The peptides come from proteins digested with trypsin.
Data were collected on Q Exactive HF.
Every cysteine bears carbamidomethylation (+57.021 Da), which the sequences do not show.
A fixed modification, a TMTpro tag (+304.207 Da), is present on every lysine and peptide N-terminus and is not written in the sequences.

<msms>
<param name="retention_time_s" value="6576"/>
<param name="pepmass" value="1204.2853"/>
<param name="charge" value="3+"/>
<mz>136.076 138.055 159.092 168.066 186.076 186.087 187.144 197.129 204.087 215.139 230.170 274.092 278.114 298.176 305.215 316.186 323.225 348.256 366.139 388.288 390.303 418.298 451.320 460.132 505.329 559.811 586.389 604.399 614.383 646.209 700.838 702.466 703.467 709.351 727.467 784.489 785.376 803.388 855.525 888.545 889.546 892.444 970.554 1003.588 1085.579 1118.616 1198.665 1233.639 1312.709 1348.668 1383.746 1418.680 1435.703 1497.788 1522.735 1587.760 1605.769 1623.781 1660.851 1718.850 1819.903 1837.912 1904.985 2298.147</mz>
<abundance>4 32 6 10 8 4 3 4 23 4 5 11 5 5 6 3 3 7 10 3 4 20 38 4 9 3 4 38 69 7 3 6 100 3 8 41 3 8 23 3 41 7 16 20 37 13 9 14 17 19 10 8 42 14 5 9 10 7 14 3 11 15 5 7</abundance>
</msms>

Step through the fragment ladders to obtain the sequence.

Given a precursor m/z of 1204.2853 and a charge of 3+, the neutral mass equals 3609.834 Da.

The y ions, taken from the C-terminus, build up from water plus a proton (19.018):
y1 451.320: +432.302 = K(+304.21)
y2 614.383: +163.063 = Y
y3 727.467: +113.084 = L/I
y4 784.489: +57.022 = G
y5 855.525: +71.036 = A
y6 970.554: +115.029 = D
y7 1085.579: +115.025 = D
y8 1198.665: +113.086 = L/I
y9 1312.709: +114.044 = N
y10 1383.746: +71.037 = A
y11 1497.788: +114.042 = N
y12 1660.851: +163.063 = Y
From the final y ion to the whole peptide (MH+): 1949.99 = a gap (residues unknown)

b ladder (N-terminus first), start = proton (1.007):
b1 418.298: +417.291 = L/I with the terminal +304.21
b2 505.329: +87.031 = S
b3 604.399: +99.070 = V
b4 703.467: +99.068 = V
b5 889.546: +186.079 = W
b6 1003.588: +114.042 = N
b7 1118.616: +115.028 = D
b8 1233.639: +115.023 = D
b9 1348.668: +115.029 = D
b10 1435.703: +87.035 = S
b11 1522.735: +87.032 = S
b12 1623.781: +101.046 = T
b14 1837.912: +214.131 = a gap consistent with L/I + T

Between the cleavages of b 1837.912 and y 1660.851, by the precursor mass: 113.09 = L/I

So far the sequence reads LSVVWNDDDSST[214.131 Da]LYNANLDDAGLYK, with masses in place of the unread parts. Read L as L or I.

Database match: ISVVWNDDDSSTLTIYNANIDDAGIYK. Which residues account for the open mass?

214.131 = LT (calculated 214.132)
Peptide mass: 3609.834 Da (calculated).

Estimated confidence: 0.99
Marked peaks: 703.467 -> b4; 614.383 -> y2; 1435.703 -> b10; 889.546 -> b5; 784.489 -> y4; 451.320 -> y1; 604.399 -> b3; 1085.579 -> y7; 855.525 -> y5; 418.298 -> b1; 1003.588 -> b6; 1348.668 -> b9; 1312.709 -> y9; 970.554 -> y6; 1837.912 -> b14; 1660.851 -> y12; 1233.639 -> b8; 1497.788 -> y11; 1118.616 -> b7; 1819.903 -> b14-18; 1383.746 -> y10; 1605.769 -> b12-18; 1198.665 -> y8; 505.329 -> b2; 727.467 -> y3; 1418.680 -> b10-17; 1623.781 -> b12; 305.215 -> cleaved tag; 159.092 -> immonium W; 298.176 -> internal-TLT-18; 278.114 -> internal-YN; 1522.735 -> b11; 186.087 -> internal-NA; 136.076 -> immonium Y; 586.389 -> b3-18; 460.132 -> internal-NDDD; 215.139 -> internal-TL; 390.303 -> a1; 197.129 -> internal-TL-18; 187.144 -> internal-TL-28; 1718.850 -> b13-18; 316.186 -> internal-TLT